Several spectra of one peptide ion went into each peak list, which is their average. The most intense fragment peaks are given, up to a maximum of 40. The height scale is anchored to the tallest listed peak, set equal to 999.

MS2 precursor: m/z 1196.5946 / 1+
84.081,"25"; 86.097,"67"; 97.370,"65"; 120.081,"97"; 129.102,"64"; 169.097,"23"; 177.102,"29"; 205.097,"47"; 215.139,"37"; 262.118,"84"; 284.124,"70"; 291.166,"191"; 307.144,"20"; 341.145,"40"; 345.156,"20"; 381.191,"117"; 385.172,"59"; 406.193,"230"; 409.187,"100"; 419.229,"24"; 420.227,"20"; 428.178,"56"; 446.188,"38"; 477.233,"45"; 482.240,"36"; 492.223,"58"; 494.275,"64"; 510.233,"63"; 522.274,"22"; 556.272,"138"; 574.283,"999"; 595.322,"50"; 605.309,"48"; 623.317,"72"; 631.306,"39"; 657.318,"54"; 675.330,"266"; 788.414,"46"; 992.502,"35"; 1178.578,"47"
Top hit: GFGFITPADGSK
ID confidence: 99%
Molecular formula: C55H81N13O17
Protein: Cold shock-like protein CspC (cspC, P0A9Y6)
Residues: 16-27
Protein's organism: Escherichia coli
Annotated peaks:
| m/z | ion |
|---|---|
| 84.081 | imm(K-NH3) |
| 86.097 | imm(L/I) |
| 120.081 | imm(F) |
| 129.102 | y1-H2O |
| 169.097 | internal PA |
| 177.102 | a2 |
| 205.097 | b2 |
| 215.139 | internal IT |
| 262.118 | b3 |
| 284.124 | internal PAD |
| 291.166 | y3 |
| 341.145 | internal PADG |
| 381.191 | a4 |
| 385.172 | internal TPAD |
| 406.193 | y4 |
| 409.187 | b4 |
| 419.229 | internal GFIT |
| 428.178 | internal PADGS |
| 477.233 | y5 |
| 494.275 | a5 |
| 522.274 | b5 |
| 556.272 | y6-H2O |
| 574.283 | y6 |
| 595.322 | a6 |
| 605.309 | b6-H2O |
| 623.317 | b6 |
| 657.318 | y7-H2O |
| 675.330 | y7 |
| 788.414 | y8 |
| 992.502 | y10 |
| 1178.578 | precursor-H2O |

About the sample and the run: The sample analysed here came from Escherichia coli. The technique used to fragment the peptides was HCD.